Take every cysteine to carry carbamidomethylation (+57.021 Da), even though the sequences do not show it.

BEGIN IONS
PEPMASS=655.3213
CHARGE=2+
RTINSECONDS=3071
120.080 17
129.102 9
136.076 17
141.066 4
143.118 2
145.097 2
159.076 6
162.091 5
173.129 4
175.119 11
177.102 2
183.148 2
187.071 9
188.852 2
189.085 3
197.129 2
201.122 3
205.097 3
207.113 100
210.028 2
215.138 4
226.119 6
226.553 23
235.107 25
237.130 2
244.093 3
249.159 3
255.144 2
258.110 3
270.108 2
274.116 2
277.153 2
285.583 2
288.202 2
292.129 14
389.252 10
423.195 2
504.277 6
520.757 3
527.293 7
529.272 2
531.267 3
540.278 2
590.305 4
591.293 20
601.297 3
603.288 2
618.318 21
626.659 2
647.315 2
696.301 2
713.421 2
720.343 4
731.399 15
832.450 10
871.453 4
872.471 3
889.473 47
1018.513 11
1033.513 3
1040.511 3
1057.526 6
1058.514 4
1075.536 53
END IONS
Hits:
1. SFGEGTINDTIR (0.99)
Formula: C55H88N16O21 | Precursor mass error: -2.2 ppm | Explained intensity: 71% | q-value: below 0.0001 | From protein: RND superfamily exporter (Ferpe_1943, H9UEP9) | Protein positions: 119-130 | Protein's organism: Fervidobacterium pennivorans | Precursor neutral mass: 1308.628 Da | Peptide ends: one end was not made by the enzyme | Stretches of unproven order: S1-F2
Fragment matches: y1 = 175.119, y2 = 288.202, y3 = 389.252, y4 = 504.277, y5 = 618.318, y6 = 731.399, y7 = 832.450, y8 = 889.473, y9 = 1018.513, y10 = 1075.536, b2 = 235.107, b3 = 292.129, y5-NH3 = 601.297, y10-H2O = 1057.526, y10-NH3 = 1058.514, y10-H2O²⁺ = 529.272, y11-NH3²⁺ = 603.288, b3-H2O = 274.116, a2 = 207.113, int(GT-H2O) = 141.066, int(GT) = 159.076, int(FG-CO) = 177.102, int(GE) = 187.071, int(TI-H2O) = 197.129, int(FG) = 205.097, int(TI) = 215.138, int(GEG) = 244.093, immonium F = 120.080

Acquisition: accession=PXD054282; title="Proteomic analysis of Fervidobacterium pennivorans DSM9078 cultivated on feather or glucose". Source organism: Fervidobacterium pennivorans DSM 9078. Experimental condition: strain: DSM 9078; genome: CP003260. The proteins had been digested by trypsin. MS/MS acquired on Orbitrap Exploris 480.